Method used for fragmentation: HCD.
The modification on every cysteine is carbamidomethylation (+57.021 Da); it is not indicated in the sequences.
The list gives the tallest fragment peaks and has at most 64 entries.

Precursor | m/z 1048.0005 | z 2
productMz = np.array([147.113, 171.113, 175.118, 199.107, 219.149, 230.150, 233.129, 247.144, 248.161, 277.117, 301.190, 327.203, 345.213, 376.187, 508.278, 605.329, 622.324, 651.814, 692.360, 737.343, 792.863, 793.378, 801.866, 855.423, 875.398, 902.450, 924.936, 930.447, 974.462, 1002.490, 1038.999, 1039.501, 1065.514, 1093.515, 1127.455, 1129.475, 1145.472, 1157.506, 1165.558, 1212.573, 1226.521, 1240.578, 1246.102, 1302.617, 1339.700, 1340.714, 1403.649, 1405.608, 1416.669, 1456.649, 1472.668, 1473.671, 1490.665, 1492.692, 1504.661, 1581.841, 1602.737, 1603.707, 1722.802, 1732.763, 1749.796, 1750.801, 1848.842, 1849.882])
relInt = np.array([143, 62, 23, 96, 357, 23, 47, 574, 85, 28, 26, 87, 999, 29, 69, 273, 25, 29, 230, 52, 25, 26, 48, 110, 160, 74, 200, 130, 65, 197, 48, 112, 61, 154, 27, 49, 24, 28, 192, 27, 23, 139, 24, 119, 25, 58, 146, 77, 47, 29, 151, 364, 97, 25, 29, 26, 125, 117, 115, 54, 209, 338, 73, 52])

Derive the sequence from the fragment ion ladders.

Precursor m/z 1048.0005 at 2+ works out to 2093.986 Da neutral mass.

Reading from the C-terminal end, the y series starts at water plus a proton (19.018):
y1 147.113: +128.095 = K
y2 248.161: +101.048 = T
y3 345.213: +97.052 = P
y4 508.278: +163.065 = Y
y5 605.329: +97.051 = P
y6 692.360: +87.031 = S
y7 855.423: +163.063 = Y
y8 1002.490: +147.067 = F
y9 1165.558: +163.068 = Y
y10 1302.617: +137.059 = H
y11 1416.669: +114.052 = N
y12 1473.671: +57.002 = G
y14 1749.796: +276.125 = possibly E + F
Mass difference, last y ion to MH+: 345.20 = a gap, left open

b series, N-terminal residue first, counted from a proton (1.007):
b2 247.144: +246.137 = possibly F + V
b ion 622.324: +375.180 = a gap, left open
b ion 793.378: +171.054 = possibly G + N
b ion 930.447: +137.069 = H
b ion 1093.515: +163.068 = Y
b ion 1240.578: +147.063 = F
b ion 1403.649: +163.071 = Y
b ion 1490.665: +87.016 = S

b 247.144 plus y 1749.796 differs from the neutral mass plus two protons by 99.06 = V

Reading, N- to C-terminus: <246.137>V<276.125>GNHYFYSPYPTK (unresolved stretches are given as masses).

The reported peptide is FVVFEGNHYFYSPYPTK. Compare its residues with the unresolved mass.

246.137 Da is FV, whose residues add up to 246.137.
276.125 Da is FE, whose residues add up to 276.111.
Its calculated mass is 2093.989 Da, and the precursor gives 2093.986.

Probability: 99%
Fragment assignments:
- 147.113: y1
- 248.161: y2
- 345.213: y3
- 508.278: y4
- 605.329: y5
- 692.360: y6
- 855.423: y7
- 1002.490: y8
- 1165.558: y9
- 1302.617: y10
- 651.814: y10^2+
- 1416.669: y11
- 1473.671: y12
- 737.343: y12^2+
- 1602.737: y13
- 801.866: y13^2+
- 1749.796: y14
- 875.398: y14^2+
- 1848.842: y15
- 924.936: y15^2+
- 974.462: y16^2+
- 247.144: b2
- 622.324: b5
- 793.378: b7
- 930.447: b8
- 1093.515: b9
- 1240.578: b10
- 1403.649: b11
- 1490.665: b12
- 1750.801: b14
- 230.150: y2-H2O
- 327.203: y3-H2O
- 1456.649: y12-NH3
- 792.863: y13-H2O^2+
- 1472.668: b12-H2O
- 1732.763: b14-H2O
- 219.149: a2
- 902.450: a8
- 1065.514: a9
- 1722.802: a14
- 1038.999: precursor-H2O^2+
- 1039.501: precursor-NH3^2+
- 171.113: PT-CO internal
- 199.107: PT internal
- 277.117: FE internal
- 376.187: VFE internal